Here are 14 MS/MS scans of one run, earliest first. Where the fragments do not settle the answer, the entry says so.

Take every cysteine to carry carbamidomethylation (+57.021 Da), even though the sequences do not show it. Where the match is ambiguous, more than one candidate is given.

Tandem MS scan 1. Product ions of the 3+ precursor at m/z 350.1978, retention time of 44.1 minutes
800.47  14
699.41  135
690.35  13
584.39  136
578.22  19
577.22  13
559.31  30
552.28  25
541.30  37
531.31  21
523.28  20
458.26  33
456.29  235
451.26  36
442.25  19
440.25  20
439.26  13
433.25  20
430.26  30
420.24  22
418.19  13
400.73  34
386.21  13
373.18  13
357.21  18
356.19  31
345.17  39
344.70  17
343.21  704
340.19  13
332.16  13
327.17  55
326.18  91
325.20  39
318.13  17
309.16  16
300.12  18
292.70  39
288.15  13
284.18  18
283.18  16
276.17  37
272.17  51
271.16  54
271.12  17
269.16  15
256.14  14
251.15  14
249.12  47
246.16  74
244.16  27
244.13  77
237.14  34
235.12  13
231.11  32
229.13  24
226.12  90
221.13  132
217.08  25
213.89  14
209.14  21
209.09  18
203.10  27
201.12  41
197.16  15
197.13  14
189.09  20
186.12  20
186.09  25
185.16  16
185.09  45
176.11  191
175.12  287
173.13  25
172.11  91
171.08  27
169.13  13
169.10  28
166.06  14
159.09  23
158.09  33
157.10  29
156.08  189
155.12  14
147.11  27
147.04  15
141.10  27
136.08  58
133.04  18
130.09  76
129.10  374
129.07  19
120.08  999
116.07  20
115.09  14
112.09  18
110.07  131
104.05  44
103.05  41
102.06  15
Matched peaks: nothing assigned
Putative peptide: not identified

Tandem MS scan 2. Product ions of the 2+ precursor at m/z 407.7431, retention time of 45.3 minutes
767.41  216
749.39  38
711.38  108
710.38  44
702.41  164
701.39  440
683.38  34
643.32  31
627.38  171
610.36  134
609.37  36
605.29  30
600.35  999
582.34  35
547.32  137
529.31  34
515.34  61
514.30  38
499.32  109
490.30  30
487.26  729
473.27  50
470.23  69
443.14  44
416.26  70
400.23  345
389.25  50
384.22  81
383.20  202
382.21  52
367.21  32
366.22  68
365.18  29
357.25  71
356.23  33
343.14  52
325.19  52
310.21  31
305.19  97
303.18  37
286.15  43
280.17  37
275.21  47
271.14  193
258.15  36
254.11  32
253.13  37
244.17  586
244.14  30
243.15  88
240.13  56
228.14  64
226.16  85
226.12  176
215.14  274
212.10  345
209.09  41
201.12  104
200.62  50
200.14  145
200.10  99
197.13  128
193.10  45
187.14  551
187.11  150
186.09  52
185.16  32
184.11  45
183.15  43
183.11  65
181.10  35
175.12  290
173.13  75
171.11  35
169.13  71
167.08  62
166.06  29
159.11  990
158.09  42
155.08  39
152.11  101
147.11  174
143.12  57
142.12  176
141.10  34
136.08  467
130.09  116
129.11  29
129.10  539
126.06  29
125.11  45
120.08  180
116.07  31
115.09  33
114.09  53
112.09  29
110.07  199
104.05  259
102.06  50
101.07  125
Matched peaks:
101.07	Q immonium
112.09	R-NH3 immonium
129.11	R immonium
158.09	y(1)-NH3
175.12	y(1)
187.14	a(2)
197.13	b(2)-H2O
215.14	b(2)
244.14	y(4)^2
286.15	y(2)-NH3
303.18	y(2)
310.21	b(3)-H2O
383.20	y(3)-NH3
400.23	y(3)
470.23	y(4)-NH3
487.26	y(4)
582.34	y(5)-H2O
600.35	y(5)
683.38	y(6)-H2O
701.39	y(6)
Putative peptide: LTISPQR
Estimated confidence: 98%
Matched intensity: 34%
Protein: Basement membrane-specific heparan sulfate proteoglycan core protein (DPMN_129146, A0A9D4H579)
Position in protein: 621-627
Likely co-fragmented peptide: MPNIGYGTNKK/3 at m/z 408.21, with y(1) 147.11, y(2) 275.21, b(3) 343.14, y(3) 389.25, y(4) 490.30, y(5) 547.32, y(6) 710.38, y(7) 767.41

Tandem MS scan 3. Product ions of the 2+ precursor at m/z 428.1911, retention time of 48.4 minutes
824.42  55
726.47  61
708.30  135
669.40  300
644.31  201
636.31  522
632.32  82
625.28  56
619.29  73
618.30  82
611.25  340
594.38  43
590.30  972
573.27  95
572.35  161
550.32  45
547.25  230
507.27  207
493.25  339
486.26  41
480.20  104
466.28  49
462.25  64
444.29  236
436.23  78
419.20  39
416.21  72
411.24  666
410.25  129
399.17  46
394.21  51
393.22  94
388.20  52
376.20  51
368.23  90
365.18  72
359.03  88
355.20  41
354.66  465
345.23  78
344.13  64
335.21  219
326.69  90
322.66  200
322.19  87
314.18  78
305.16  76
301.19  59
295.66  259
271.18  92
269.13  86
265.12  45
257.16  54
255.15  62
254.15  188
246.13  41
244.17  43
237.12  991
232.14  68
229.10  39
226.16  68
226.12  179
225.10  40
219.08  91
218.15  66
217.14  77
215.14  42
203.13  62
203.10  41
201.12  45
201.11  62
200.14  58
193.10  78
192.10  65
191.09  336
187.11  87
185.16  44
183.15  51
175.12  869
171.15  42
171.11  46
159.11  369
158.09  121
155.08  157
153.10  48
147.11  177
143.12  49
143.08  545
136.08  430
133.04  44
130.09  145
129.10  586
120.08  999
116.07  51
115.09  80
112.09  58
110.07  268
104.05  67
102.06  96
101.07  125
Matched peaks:
104.05	M immonium
120.08	F immonium
129.10	y(1)-H2O
130.09	y(1)-NH3
147.11	y(1)
200.14	y(2)-H2O
201.12	y(2)-NH3
217.14	a(2)
218.15	y(2)
301.19	y(3)-CH4SO
322.66	y(6)-CH4SO^2
354.66	y(6)^2
365.18	y(3)
416.21	y(4)-CH4SO
547.25	y(5)-CH4SO
611.25	y(5)
644.31	y(6)-CH4SO
708.30	y(6)
Putative peptide: FPMDM(ox)AK
Estimated confidence: 95%
Matched intensity: 24%
Protein: NADP-dependent oxidoreductase domain-containing protein (DPMN_070776, A0A9D4BVX2)
Position in protein: 100-106

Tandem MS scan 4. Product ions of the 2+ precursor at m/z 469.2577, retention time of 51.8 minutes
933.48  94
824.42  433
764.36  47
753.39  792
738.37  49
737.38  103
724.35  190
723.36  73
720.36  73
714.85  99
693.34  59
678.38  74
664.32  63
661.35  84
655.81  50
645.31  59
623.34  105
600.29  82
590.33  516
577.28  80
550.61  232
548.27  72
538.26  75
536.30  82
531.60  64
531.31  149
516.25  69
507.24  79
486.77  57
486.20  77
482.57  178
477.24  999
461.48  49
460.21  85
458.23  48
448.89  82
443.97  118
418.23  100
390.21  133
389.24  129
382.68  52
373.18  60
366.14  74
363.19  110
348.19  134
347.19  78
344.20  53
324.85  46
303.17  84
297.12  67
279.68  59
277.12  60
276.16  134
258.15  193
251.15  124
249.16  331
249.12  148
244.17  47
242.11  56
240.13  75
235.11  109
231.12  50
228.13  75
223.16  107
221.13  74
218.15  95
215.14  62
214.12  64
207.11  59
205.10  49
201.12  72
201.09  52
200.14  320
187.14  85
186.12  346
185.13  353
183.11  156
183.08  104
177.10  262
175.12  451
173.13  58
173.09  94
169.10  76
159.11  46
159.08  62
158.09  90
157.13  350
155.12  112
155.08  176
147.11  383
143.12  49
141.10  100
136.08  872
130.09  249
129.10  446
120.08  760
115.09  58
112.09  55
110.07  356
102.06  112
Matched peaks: nothing assigned
Putative peptide: unidentified

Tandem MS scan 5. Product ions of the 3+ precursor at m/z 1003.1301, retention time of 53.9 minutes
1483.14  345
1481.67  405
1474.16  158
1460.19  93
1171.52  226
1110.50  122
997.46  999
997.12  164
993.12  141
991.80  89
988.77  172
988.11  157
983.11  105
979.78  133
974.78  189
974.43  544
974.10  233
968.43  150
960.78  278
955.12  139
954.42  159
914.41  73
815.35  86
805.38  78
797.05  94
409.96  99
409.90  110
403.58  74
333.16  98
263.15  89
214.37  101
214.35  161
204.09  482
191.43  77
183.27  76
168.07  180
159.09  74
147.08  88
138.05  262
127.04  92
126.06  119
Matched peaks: nothing assigned
Putative peptide: unknown

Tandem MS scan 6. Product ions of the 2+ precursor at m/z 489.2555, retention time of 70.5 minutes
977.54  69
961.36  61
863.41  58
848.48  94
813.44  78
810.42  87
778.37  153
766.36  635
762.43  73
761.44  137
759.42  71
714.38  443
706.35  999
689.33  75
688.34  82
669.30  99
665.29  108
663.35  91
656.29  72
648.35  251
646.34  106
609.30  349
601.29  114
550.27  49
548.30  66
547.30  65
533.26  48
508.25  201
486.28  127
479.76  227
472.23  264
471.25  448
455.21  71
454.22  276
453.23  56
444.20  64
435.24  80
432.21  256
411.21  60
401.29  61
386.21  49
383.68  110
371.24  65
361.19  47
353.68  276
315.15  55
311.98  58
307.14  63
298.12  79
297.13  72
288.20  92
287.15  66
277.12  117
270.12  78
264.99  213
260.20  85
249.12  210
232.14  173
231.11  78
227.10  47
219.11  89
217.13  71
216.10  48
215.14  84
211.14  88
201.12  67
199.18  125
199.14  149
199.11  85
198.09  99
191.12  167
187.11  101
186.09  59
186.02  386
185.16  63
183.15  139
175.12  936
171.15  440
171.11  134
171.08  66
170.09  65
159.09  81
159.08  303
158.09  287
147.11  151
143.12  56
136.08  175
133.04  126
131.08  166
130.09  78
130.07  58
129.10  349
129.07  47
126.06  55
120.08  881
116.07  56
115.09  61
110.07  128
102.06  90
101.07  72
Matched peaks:
102.06	E immonium
120.08	F immonium
131.08	a(2)
158.09	y(1)-NH3
159.08	b(2)
175.12	y(1)
232.14	y(2)
353.68	y(6)^2
508.25	y(4)
609.30	y(5)
688.34	y(6)-H2O
706.35	y(6)
Putative peptide: SALPTFEGR
Estimated confidence: 90%
Matched intensity: 31%

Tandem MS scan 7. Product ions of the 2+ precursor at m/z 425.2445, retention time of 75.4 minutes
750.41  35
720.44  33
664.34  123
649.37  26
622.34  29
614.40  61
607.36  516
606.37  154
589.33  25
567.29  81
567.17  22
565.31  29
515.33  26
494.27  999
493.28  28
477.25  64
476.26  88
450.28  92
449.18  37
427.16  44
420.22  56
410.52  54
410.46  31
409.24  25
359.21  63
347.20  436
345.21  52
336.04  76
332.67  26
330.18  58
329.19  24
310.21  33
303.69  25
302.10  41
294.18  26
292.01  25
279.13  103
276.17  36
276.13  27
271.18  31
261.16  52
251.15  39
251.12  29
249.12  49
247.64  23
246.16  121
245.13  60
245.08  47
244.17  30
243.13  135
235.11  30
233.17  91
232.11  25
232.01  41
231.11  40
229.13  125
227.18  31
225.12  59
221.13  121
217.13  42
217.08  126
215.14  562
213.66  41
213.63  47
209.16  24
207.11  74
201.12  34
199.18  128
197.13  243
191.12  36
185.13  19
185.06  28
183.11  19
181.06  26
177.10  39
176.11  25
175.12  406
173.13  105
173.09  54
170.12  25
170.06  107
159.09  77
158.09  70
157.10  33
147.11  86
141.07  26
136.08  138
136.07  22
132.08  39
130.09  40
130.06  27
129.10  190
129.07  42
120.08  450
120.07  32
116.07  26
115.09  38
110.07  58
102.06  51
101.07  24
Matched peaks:
102.06	a(1)
120.08	F immonium
158.09	y(1)-NH3
173.09	internal-TA
175.12	y(1)
199.18	internal-LI-CO
215.14	a(2)
221.13	internal-FT-CO
225.12	b(2)-H2O
227.18	internal-LI
229.13	y(2)-NH3
231.11	internal-FT-H2O
233.17	internal-IF-CO
243.13	b(2)
246.16	y(2)
247.64	y(4)^2
249.12	internal-FT
261.16	internal-IF
329.19	y(3)-H2O
330.18	y(3)-NH3
347.20	y(3)
476.26	y(4)-H2O
477.25	y(4)-NH3
494.27	y(4)
607.36	y(5)
720.44	y(6)
Putative peptide: ELIFTAR
Estimated confidence: 95%
Matched intensity: 56%
Protein: Methylglutaconyl-CoA hydratase, mitochondrial (DPMN_129777, A0A9D4H6G6)
Position in protein: 194-200

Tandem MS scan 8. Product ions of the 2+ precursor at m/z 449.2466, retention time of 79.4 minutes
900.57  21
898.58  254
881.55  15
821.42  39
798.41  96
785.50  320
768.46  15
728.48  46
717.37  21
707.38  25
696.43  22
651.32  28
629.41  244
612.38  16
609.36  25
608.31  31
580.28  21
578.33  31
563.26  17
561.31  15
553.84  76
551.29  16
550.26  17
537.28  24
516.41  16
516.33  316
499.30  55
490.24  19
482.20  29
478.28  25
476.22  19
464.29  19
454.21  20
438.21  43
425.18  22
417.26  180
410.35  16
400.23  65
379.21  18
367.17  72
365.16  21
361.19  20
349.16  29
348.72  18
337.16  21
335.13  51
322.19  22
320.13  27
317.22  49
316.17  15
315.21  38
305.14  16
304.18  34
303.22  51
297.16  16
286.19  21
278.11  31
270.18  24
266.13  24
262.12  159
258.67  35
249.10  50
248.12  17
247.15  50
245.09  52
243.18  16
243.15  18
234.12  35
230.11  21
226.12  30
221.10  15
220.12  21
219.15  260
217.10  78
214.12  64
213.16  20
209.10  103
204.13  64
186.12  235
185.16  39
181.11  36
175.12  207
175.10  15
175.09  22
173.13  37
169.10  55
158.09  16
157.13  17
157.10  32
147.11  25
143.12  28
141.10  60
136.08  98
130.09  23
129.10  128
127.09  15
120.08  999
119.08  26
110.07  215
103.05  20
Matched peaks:
120.08	F immonium
129.10	a(2)
130.09	y(1)-NH3
136.08	Y immonium
147.11	y(1)
157.10	b(2)
186.12	y(2)-H2O
204.13	y(2)
317.22	y(3)
335.13	internal-GYN
425.18	internal-YNF
464.29	y(4)
482.20	internal-GYNF
561.31	y(5)-NH3
563.26	b(5)-H2O
578.33	y(5)
798.41	y(7)
Putative peptide: VGYNFLGK
Estimated confidence: 98%
Matched intensity: 30%
Protein: NADP-dependent oxidoreductase domain-containing protein (DPMN_187478, A0A9D4DNE7)
Position in protein: 5-12
Likely co-fragmented peptide: VFNVTQHALGVIVNKR/4 at m/z 449.51, with y(1) 175.12, b(2) 247.15, y(2) 303.22, b(3) 361.19, y(3) 417.26, y(4) 516.33, y(5) 629.41, y(6) 728.48, y(7) 785.50, y(8) 898.58

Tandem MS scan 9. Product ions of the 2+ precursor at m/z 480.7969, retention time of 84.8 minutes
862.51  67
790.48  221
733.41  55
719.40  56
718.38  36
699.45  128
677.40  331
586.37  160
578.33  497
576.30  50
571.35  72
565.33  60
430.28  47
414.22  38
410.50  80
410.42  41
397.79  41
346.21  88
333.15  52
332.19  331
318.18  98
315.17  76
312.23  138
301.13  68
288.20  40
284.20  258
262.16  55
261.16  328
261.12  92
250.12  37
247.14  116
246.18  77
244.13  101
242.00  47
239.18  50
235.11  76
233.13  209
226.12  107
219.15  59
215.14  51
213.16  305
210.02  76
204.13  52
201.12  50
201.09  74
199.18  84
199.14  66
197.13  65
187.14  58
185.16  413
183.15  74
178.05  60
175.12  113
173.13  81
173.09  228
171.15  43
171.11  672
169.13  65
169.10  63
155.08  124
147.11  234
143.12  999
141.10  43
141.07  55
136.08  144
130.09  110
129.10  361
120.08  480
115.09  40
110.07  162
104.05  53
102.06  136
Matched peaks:
120.08	F immonium
129.10	y(1)-H2O
130.09	y(1)-NH3
143.12	a(2)
147.11	y(1)
171.11	b(2)
171.15	internal-VV-CO
185.16	internal-VL-CO
199.14	internal-VV
213.16	internal-VL
219.15	internal-VF-CO
244.13	y(2)-NH3
247.14	internal-VF
261.16	y(2)
284.20	b(3)
312.23	internal-VLV
315.17	y(3)-NH3
318.18	internal-VFA
332.19	y(3)
333.15	internal-FAN
346.21	internal-VVF
578.33	y(5)
677.40	y(6)
790.48	y(7)
Putative peptide: AVLVVFANK
Estimated confidence: 90%
Matched intensity: 63%
Protein: ADP-ribosylation factor-like protein 1 (DPMN_009550, A0A9D4S059)
Position in protein: 118-126

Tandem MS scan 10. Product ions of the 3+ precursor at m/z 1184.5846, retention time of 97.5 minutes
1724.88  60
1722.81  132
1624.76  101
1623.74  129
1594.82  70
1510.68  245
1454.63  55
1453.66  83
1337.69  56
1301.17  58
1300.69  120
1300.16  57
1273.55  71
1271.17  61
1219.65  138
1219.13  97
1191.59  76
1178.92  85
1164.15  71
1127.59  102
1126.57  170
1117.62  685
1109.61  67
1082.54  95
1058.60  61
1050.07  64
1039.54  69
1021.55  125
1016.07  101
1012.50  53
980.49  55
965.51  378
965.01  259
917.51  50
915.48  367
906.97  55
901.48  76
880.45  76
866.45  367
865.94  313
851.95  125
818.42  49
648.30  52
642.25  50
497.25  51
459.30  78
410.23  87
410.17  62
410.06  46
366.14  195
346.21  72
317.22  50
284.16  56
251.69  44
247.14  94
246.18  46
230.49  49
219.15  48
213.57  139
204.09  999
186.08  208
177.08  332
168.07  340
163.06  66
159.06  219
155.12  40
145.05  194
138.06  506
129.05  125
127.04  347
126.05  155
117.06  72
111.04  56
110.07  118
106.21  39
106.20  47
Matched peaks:
110.07	H immonium
865.94	b(16)^2
880.45	y(8)
906.97	b(17)-NH3^2
915.48	b(17)^2
965.01	b(18)^2
965.51	b(18)^2+i
1021.55	b(19)^2
1039.54	b(10)
1050.07	b(20)^2
1126.57	b(11)
1178.92	precursor-NH3^3
1271.17	b(25)^2
1453.66	y(14)
1510.68	y(15)
1623.74	y(16)
1722.81	y(17)
Putative peptide: TERPVNSAALSPLQEHVVLGGGQEAMEVTTSSTR
Estimated confidence: 90%
Matched intensity: 26%
Protein: Eukaryotic translation initiation factor 3 subunit I (DPMN_105001, A0A9D4HBJ0)
Position in protein: 228-261

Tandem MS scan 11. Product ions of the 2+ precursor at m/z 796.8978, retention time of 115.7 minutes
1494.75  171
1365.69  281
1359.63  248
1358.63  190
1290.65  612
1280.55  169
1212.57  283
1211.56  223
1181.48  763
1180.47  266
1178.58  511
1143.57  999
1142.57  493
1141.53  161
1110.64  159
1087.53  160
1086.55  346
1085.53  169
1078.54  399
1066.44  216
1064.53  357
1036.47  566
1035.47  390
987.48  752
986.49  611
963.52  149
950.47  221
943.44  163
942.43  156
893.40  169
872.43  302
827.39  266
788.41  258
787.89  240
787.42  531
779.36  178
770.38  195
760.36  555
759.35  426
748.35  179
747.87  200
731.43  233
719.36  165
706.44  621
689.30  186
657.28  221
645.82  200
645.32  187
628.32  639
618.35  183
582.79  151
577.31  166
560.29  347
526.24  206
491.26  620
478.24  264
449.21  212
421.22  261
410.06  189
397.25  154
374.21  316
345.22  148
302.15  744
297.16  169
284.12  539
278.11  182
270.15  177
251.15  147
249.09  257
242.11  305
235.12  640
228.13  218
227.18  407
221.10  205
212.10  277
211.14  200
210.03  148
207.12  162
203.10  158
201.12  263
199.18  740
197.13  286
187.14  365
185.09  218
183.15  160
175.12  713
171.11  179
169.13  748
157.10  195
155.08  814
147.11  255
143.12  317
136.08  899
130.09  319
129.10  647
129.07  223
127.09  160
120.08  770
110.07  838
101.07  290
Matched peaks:
101.07	Q immonium
136.08	Y immonium
175.12	y(1)
284.12	b(3)-H2O
374.21	y(3)
560.29	y(4)
787.42	y(6)
787.89	precursor-H2O^2
950.47	y(7)
1064.53	y(8)
1178.58	y(9)
Putative peptide: DSVLNNYNLWAQR
Estimated confidence: 85%
Next best: something unlisted (15%)
Matched intensity: 15%
Protein: Vitellogenin domain-containing protein (DPMN_026668, A0A9D4LTV2)
Position in protein: 599-611

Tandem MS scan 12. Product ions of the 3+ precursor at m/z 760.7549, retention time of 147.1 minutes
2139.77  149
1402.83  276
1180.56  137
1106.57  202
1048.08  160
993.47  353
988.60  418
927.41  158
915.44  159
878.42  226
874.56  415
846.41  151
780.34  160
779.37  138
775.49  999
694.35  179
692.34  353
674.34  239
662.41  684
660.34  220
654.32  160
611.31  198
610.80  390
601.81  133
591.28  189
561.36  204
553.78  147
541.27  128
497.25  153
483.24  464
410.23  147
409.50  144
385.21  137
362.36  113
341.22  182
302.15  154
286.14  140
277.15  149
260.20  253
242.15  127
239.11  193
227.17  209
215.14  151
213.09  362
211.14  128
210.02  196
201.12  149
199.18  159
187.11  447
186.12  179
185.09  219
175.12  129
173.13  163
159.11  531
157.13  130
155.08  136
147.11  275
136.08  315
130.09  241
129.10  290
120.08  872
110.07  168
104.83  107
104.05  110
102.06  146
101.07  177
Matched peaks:
101.07	Q immonium
110.07	H immonium
120.08	F immonium
129.10	y(1)-H2O
130.09	y(1)-NH3
147.11	y(1)
159.11	a(2)
187.11	b(2)
260.20	y(2)
302.15	internal-PGF
561.36	y(5)
662.41	y(6)
692.34	internal-PDLQHT
775.49	y(7)
874.56	y(8)
988.60	y(9)
1402.83	y(13)
Putative peptide: VSPDLQHTPGFINVLTTSILK
Estimated confidence: 90%
Matched intensity: 43%
Protein: MI domain-containing protein (DPMN_009595, A0A9D4S073)
Position in protein: 646-666

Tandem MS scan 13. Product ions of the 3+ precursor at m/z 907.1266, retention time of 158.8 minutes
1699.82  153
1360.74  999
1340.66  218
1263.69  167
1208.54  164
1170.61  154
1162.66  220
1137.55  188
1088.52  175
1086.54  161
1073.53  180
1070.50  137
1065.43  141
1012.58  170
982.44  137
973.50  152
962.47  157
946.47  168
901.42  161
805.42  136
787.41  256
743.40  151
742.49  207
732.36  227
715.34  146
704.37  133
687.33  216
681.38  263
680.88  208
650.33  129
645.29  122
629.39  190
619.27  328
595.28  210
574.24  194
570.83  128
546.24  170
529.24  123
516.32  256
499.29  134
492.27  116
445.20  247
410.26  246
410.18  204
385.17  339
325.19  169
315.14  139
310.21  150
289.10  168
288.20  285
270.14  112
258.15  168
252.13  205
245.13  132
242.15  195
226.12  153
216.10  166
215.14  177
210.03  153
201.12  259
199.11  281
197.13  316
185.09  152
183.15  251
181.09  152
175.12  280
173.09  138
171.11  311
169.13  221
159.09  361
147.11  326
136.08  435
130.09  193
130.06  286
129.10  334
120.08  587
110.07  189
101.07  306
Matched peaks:
101.07	Q immonium
129.10	y(1)-H2O
130.09	y(1)-NH3
136.08	Y immonium
147.11	y(1)
159.09	W immonium
252.13	internal-PTA-H2O
258.15	y(2)-NH3
270.14	internal-PTA
325.19	internal-GAVP
385.17	internal-PTAD
445.20	b(5)
499.29	y(4)-NH3
516.32	y(4)
619.27	internal-PTADAY
629.39	y(5)
680.88	y(12)^2
681.38	y(12)^2+i
687.33	b(7)
742.49	y(6)
1162.66	y(10)
1263.69	y(11)
1360.74	y(12)
Putative peptide: ASTNALEVCWGAVPTADAYLLQLQK
Estimated confidence: 90%
Matched intensity: 38%
Protein: Host cell factor Kelch-repeats domain-containing protein (DPMN_005634, A0A9D4MQ12)
Position in protein: 364-388

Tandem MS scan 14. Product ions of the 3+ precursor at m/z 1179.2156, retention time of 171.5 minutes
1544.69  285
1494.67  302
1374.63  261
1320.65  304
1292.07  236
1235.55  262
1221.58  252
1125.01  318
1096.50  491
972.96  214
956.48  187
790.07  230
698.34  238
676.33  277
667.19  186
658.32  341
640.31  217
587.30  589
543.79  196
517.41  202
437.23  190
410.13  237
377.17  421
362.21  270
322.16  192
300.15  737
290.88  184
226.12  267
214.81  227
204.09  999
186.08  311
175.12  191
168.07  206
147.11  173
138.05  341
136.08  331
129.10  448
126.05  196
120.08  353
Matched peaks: nothing assigned
Putative peptide: unknown

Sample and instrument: The sample is from Dreissena rostriformis bugensis. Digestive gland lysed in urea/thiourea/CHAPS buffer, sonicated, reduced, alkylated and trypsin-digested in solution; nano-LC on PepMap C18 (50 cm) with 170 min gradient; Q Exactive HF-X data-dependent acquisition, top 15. Sample details: material: digestive gland. Proteins were proteolysed with trypsin. Mass spectrometer used: Q Exactive HF-X.